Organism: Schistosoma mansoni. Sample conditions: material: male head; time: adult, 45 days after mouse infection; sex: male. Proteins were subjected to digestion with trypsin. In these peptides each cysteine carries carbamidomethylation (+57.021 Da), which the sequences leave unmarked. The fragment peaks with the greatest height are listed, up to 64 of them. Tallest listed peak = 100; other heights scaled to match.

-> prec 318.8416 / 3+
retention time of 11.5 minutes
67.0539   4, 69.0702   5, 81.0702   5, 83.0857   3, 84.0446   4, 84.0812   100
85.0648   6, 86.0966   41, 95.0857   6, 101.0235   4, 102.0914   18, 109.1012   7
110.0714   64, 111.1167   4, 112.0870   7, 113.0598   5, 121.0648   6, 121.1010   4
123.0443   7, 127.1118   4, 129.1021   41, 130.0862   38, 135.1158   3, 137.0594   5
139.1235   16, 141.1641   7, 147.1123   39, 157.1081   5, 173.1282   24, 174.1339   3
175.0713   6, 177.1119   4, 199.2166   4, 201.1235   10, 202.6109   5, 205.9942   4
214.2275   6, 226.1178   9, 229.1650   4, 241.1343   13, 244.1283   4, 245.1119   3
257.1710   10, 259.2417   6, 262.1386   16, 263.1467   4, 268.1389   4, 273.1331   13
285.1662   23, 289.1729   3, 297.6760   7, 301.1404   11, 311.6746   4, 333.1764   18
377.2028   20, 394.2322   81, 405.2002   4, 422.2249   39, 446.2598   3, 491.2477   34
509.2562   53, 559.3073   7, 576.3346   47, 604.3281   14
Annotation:
147.1123 → y1 +K
262.1386 → y2 +D
333.1764 → y3 +A
446.2598 → y4 +L
285.1662 → b2 +RQ
422.2249 → b3 +H
509.2562 → b4 +S
311.6746 → b5++ +L
129.1021 → y1-H2O
130.0862 → y1-NH3
244.1283 → y2-H2O
245.1119 → y2-NH3
268.1389 → b2-NH3
405.2002 → b3-NH3
202.6109 → b3-H2O++
491.2477 → b4-H2O
604.3281 → b5-H2O
257.1710 → a2
394.2322 → a3
173.1282 → internal-SL-CO
201.1235 → internal-SL
84.0446 → immonium Q-NH3
84.0812 → immonium K-NH3
86.0966 → immonium L/I
110.0714 → immonium H
112.0870 → immonium R-NH3
174.1339 → internal-SL-CO M+1
Assignment: RQHSLADK
Conf.: 99%
Chemical formula: C39H67N15O13 | Matched intensity: 70% | Organism: Schistosoma mansoni | Measured neutral mass: 953.503 Da | Order not shown by the fragments: R1-Q2